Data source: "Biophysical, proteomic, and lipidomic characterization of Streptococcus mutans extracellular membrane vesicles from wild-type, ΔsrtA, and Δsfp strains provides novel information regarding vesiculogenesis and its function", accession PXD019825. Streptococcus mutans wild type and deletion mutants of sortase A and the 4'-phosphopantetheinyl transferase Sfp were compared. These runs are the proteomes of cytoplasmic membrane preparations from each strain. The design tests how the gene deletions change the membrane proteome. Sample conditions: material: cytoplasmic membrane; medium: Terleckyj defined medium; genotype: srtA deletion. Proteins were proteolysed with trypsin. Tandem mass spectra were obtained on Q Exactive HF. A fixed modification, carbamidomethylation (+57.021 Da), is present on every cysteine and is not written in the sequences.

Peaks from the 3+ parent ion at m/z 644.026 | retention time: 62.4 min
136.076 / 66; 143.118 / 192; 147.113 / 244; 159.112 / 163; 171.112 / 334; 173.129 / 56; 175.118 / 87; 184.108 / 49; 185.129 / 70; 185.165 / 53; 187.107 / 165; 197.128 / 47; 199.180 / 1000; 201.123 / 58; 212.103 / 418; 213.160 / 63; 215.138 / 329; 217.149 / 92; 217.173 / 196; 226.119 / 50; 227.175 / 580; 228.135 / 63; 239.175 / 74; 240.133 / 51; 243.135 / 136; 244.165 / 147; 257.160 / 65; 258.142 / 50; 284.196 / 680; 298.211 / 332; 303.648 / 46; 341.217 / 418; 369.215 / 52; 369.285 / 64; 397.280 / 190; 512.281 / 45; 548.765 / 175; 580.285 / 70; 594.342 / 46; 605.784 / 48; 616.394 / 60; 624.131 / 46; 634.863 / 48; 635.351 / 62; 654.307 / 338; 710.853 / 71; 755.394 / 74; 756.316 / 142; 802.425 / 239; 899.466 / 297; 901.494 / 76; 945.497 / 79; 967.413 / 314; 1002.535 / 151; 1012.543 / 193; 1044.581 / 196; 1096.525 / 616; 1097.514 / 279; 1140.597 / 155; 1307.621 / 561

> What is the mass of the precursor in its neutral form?
1929.056 Da, obtained as 3 × (m/z − 1.00728).

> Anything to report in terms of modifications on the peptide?
No.

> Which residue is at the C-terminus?
Lysine (K)

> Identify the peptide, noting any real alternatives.
  IIAVLIPNPEDKDGNPPK, probability 0.99

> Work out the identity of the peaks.
y1 (147.113) | y3^2 (171.112) | int. PN-CO (184.108) | int. IA (185.129) | int. VL-CO (185.165) | a2 (199.180) | int. PN (212.103) | int. VL (213.160) | b2 (227.175) | y4^2 (228.135) | y2 (244.165) | int. IAV (284.196) | b3 (298.211) | y3 (341.217) | a4 (369.285) | b4 (397.280) | y5 (512.281) | y10^2 (548.765) | y11^2 (605.784) | y12^2 (654.307) | y13^2 (710.853) | y7 (755.394) | y10 (1096.525) | y12 (1307.621)

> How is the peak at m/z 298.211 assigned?
m/z 298.211 = b3; the first 3 residues (IIA), charge 1+.

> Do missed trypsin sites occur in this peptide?
Missed after K12; count 1.

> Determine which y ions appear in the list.
y1, y2, y3, y4, y5, y7, y10, y11, y12 and y13.